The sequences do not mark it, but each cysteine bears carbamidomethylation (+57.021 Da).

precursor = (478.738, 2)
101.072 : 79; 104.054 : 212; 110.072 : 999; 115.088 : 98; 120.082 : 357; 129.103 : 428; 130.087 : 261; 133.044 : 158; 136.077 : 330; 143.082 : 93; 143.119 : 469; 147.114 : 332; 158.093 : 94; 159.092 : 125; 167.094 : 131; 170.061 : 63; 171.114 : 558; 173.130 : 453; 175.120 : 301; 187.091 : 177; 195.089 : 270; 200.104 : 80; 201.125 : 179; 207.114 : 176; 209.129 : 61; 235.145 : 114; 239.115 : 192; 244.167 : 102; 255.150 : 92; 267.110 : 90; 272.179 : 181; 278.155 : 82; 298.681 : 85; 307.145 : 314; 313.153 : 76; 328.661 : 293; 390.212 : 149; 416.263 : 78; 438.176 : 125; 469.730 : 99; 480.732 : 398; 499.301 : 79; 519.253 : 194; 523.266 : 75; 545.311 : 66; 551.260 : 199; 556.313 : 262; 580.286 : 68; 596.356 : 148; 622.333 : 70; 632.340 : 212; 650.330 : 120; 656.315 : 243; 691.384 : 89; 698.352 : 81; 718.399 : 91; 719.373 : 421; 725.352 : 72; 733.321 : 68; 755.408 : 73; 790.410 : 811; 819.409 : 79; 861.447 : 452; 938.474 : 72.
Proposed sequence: HGAGDLVCK (99%)
Formula: C39H65N13O13S; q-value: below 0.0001; Organism: Candida albicans; Neutral mass: 955.461 Da
Peak labels: 110.072: imm. H; 129.103: y_1-H2O; 130.087: y_1-NH3; 133.044: imm. C(cam); 147.114: y_1; 167.094: a_2; 195.089: b_2; 307.145: y_2; 438.176: b_5; 469.730: parent-H2O²⁺; 523.266: a_6; 551.260: b_6; 622.333: a_7; 650.330: b_7; 819.409: y_8

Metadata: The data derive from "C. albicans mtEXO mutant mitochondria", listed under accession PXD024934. This one is from Candida albicans. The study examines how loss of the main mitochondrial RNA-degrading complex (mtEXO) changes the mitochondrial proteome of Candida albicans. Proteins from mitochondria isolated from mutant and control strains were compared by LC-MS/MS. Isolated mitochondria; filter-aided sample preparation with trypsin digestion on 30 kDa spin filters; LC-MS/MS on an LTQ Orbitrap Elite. Digested with trypsin. Note that the data were acquired on LTQ Orbitrap Elite with HCD fragmentation.